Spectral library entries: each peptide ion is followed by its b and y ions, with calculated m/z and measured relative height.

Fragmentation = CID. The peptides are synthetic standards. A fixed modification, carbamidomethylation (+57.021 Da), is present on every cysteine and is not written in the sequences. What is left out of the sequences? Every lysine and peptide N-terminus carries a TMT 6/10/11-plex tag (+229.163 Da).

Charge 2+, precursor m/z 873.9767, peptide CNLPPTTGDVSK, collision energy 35
376.276	6	y1
390.201	9	b1
463.308	7	y2
504.244	39	b2
562.376	28	y3
565.816	8	y9^2
617.328	54	b3
677.403	2	y4
714.381	4	b4
734.425	8	y5
811.433	1	b5
835.472	6	y6
912.481	2	b6
936.520	7	y7
1013.529	3	b7
1033.573	15	y8
1070.550	1	b8
1130.625	100	y9
1185.577	18	b9
1243.710	5	y10
1284.646	3	b10
1357.752	4	y11
1371.678	2	b11

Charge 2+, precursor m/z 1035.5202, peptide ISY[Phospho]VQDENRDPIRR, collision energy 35
343.254	2	b1
430.286	2	b2
463.768	2	y7^2
541.357	74	y4
656.384	7	y5
673.316	1	b3
772.384	3	b4
812.485	3	y6
813.872	1	b11^2
820.881	3	y12^2
864.397	4	y13^2
870.414	2	b12^2
900.443	24	b5
926.528	14	y7
948.464	12	b13^2
1015.470	56	b6
1055.570	45	y8
1144.512	12	b7
1170.597	2	y9
1258.555	3	b8
1397.724	1	y11
1414.656	10	b9
1529.683	100	b10
1739.820	1	b12
1895.921	6	b13

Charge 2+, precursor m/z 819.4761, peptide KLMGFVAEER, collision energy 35
304.162	42	y2
375.693	2	y6^2
433.204	3	y3
469.724	1	y8^2
504.241	24	y4
518.325	32	b5^2
567.859	27	b6^2
587.428	57	b1
603.310	29	y5
667.899	46	b8^2
700.512	27	b2
732.420	80	b9^2
750.378	7	y6
807.400	19	y7
831.553	19	b3
888.574	11	b4
938.440	30	y8
1035.643	30	b5
1051.524	54	y9
1134.711	29	b6
1205.748	19	b7
1334.791	100	b8
1463.833	52	b9

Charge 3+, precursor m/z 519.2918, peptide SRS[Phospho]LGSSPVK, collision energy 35
237.155	6	b2^2
286.702	8	y3^2
320.654	14	b3^2
330.218	2	y4^2
376.276	20	y1
377.197	7	b4^2
402.245	3	y6^2
405.707	40	b5^2
449.223	13	b6^2
458.787	5	y7^2
473.303	10	b2
475.344	100	y2
492.739	60	b7^2
541.266	4	b8^2
542.286	2	y8^2
572.397	60	y3
590.800	9	b9^2
640.302	15	b3
659.429	26	y4
746.461	7	y5
803.482	7	y6
916.567	4	y7

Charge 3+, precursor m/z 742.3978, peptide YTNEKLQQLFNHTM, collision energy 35
251.106	1	y2
251.608	2	y4^2
388.165	3	y3
393.234	1	b1
502.208	3	y4
547.816	9	b5^2
604.358	10	b6^2
608.324	3	b3
649.276	19	y5
668.387	25	b7^2
732.417	25	b8^2
762.360	2	y6
788.959	49	b9^2
862.493	50	b10^2
866.456	2	y12^2
890.419	2	y7
916.980	2	y13^2
919.514	100	b11^2
988.044	13	b12^2
1018.477	3	y8

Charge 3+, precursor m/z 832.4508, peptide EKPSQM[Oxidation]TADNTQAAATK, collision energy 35
359.213	11	b1
376.276	39	y1
477.323	44	y2
514.811	17	b5^2
548.361	61	y3
588.328	11	b6^2
619.398	83	y4
638.852	11	b7^2
660.852	6	y11^2
674.371	28	b8^2
690.435	100	y5
716.471	22	b2
731.884	89	b9^2
788.906	50	b10^2
813.523	17	b3
818.493	33	y6
839.430	11	b11^2
890.441	6	y15^2
903.459	67	b12^2
919.541	22	y7
938.977	89	b13^2
974.496	56	b14^2
1010.015	44	b15^2
1028.614	11	b5
1033.584	50	y8
1060.538	11	b16^2
1069.070	11	y16^2
1148.611	22	y9

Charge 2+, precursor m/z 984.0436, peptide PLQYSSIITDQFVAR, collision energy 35
345.224	3	y3
440.307	22	b2
475.259	2	y8^2
492.293	6	y4
568.366	45	b3
620.352	100	y5
700.364	14	y12^2
731.429	28	b4
735.378	8	y6
764.394	3	y13^2
818.461	26	b5
820.936	2	y14^2
836.426	25	y7
905.493	32	b6
949.510	23	y8
1018.577	32	b7
1062.594	14	y9
1131.661	40	b8
1149.626	22	y10
1232.709	12	b9
1236.658	43	y11
1347.736	91	b10
1399.722	40	y12
1475.794	6	b11
1527.780	17	y13
1622.863	6	b12
1640.864	6	y14
1721.931	5	b13
1792.968	11	b14

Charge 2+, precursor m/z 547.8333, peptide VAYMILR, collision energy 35
175.119	27	y1
288.203	4	y2
329.239	25	b1
348.199	2	y5^2
400.276	17	b2
401.287	5	y3
532.328	12	y4
563.339	20	b3
694.380	67	b4
695.391	36	y5
766.428	61	y6
807.464	100	b5
920.548	50	b6

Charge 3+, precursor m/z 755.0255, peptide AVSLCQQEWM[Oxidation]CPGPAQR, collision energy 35
301.207	8	b1
303.178	12	y2
313.174	4	y6^2
374.215	4	y3
393.190	17	y7^2
400.276	12	b2
466.707	8	y8^2
471.267	21	y4
487.308	21	b3
528.289	21	y5
559.747	17	y9^2
600.392	21	b4
624.268	8	y10^2
625.342	100	y6
688.298	21	y11^2
760.422	17	b5
785.372	50	y7
832.342	21	y13^2
888.481	33	b6
932.408	29	y8
981.935	17	y16^2
1016.540	21	b7
1118.487	21	y9
1145.582	33	b8
1247.530	4	y10
1331.661	8	b9
1478.697	8	b10

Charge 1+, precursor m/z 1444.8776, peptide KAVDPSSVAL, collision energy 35
587.428	7	b1
658.465	5	b2
757.534	7	b3
872.561	100	b4
1056.645	2	b6
1143.677	2	b7
1242.746	8	b8
1313.783	9	b9

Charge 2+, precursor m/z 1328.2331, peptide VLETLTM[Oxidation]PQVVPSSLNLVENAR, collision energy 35
489.242	3	y4
571.365	9	b3
588.310	3	y5
672.413	12	b4
785.497	16	b5
815.437	3	y7
886.545	22	b6
928.521	3	y8
1015.553	31	y9
1033.580	38	b7
1102.585	3	y10
1199.638	100	y11
1258.691	6	b9
1298.706	38	y12
1357.760	12	b10
1397.775	6	y13
1456.828	59	b11
1622.886	94	y15
1769.921	9	y16
1870.969	12	y17
1984.053	3	y18

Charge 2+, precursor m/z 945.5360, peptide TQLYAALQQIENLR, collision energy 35
331.218	19	b1
402.246	19	y3
459.276	50	b2
507.291	5	y8^2
531.289	11	y4
572.361	28	b3
578.328	3	y10^2
644.373	15	y5
659.859	7	y11^2
716.401	7	y12^2
735.424	63	b4
772.431	24	y6
780.431	15	y13^2
806.461	75	b5
877.498	80	b6
900.490	100	y7
990.582	39	b7
1013.574	52	y8
1084.611	51	y9
1118.641	24	b8
1155.648	56	y10
1246.699	28	b9
1318.711	63	y11
1359.783	11	b10
1431.795	26	y12
1488.826	12	b11
1559.854	25	y13
1602.869	8	b12
1715.953	9	b13

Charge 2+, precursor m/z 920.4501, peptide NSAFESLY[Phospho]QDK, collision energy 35
344.213	14	b1
376.276	100	y1
431.245	18	b2
491.303	12	y2
502.282	29	b3
619.361	14	y3
649.351	32	b4
748.847	1	y10^2
778.393	78	b5
862.391	90	y4
865.425	26	b6
975.475	12	y5
978.509	12	b7
1062.507	72	y6
1191.550	7	y7
1221.539	12	b8
1338.618	25	y8
1349.598	10	b9
1409.655	14	y9
1464.625	85	b10
1496.687	17	y10

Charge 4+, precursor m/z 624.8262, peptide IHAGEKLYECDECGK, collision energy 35
240.660	1	b2^2
276.179	3	b3^2
297.168	12	y3^2
304.690	1	b4^2
343.254	4	b1
361.689	4	y4^2
365.562	7	b6^3
369.211	3	b5^2
376.276	11	y1
403.257	18	b7^3
419.202	2	y5^2
433.297	69	y2
457.611	15	b8^3
480.313	6	b2
499.218	8	y6^2
500.626	29	b9^3
547.840	12	b6^2
551.350	2	b3
553.969	18	b10^3
563.739	2	y7^2
587.297	10	y10^3
592.311	100	b11^3
593.328	64	y3
604.382	29	b7^2
608.372	24	b4
630.311	2	y11^3
635.326	54	b12^3
685.913	15	b8^2
688.669	63	b13^3
701.813	4	y9^2
707.676	9	b14^3
718.684	1	y14^3
722.370	10	y4
737.414	4	b5
750.435	29	b9^2
830.450	11	b10^2
837.397	5	y5
880.442	2	y10^2
887.964	17	b11^2
952.485	27	b12^2
973.474	2	y12^2
997.428	3	y6
1126.471	2	y7